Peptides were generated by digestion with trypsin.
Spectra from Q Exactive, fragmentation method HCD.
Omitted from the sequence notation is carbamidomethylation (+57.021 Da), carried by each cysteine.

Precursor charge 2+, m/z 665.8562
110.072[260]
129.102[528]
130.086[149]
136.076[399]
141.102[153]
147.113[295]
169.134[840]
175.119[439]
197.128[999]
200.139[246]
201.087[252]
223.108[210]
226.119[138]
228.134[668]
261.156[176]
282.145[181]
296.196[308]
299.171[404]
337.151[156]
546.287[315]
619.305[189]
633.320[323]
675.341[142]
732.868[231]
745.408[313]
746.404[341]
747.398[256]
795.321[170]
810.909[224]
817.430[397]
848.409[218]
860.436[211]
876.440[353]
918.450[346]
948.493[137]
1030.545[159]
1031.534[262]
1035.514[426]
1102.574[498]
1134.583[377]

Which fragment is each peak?
y1-H2O at 129.102, y1-NH3 at 130.086, y1 at 147.113, a2 at 169.134, b2 at 197.128, b3 at 296.196, y5 at 546.287, y6 at 633.320, y7 at 746.404, y10 at 1035.514, y11 at 1134.583

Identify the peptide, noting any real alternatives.
PVVSMAISPTNSK (confidence 99%)